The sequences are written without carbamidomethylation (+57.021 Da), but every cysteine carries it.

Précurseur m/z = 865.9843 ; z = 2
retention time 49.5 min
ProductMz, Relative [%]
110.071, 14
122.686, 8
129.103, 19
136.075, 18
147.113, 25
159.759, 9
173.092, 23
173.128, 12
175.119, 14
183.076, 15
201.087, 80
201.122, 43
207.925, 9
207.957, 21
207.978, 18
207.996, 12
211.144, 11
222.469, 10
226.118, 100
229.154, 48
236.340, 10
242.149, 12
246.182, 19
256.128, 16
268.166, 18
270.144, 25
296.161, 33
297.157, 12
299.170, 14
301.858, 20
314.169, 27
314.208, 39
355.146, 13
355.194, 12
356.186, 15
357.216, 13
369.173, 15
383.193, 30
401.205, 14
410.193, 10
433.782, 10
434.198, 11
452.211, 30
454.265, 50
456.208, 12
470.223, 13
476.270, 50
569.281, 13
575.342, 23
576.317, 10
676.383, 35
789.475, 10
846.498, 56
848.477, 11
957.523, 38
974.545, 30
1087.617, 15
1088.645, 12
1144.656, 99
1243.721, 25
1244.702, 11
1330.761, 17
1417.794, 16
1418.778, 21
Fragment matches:
  147.113 y1+ +K
  246.182 y2+ +V
  476.270 y4+ +TE
  575.342 y5+ +V
  676.383 y6+ +T
  789.475 y7+ +L
  846.498 y8+ +G
  974.545 y9+ +Q
  1087.617 y10+ +I
  1144.656 y11+ +G
  1243.721 y12+ +V
  1330.761 y13+ +S
  1417.794 y14+ +S
  201.087 b2+ +EA
  314.169 b3+ +L
  401.205 b4+ +S
  129.103 y1-H2O+
  229.154 y2-NH3+
  357.216 y3-H2O+
  957.523 y9-NH3+
  183.076 b2-H2O+
  296.161 b3-H2O+
  383.193 b4-H2O+
  470.223 b5-H2O+
  173.092 a2+
  173.128 int. LS-CO
  201.122 int. LS
  242.149 int. IQ
  299.170 int. GIQ
  314.208 int. LTV
Candidate: EALSSVGIQGLTVTEVK - secure
Molecular formula: C75H131N19O27
Calculated mass: 1729.9462 Da
Intensity explained: 60%
Backbone bonds with an ion: 14 of 16
Neutral mass: 1729.954 Da

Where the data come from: Digested with trypsin. Fragmentation by HCD; spectra measured on Q Exactive.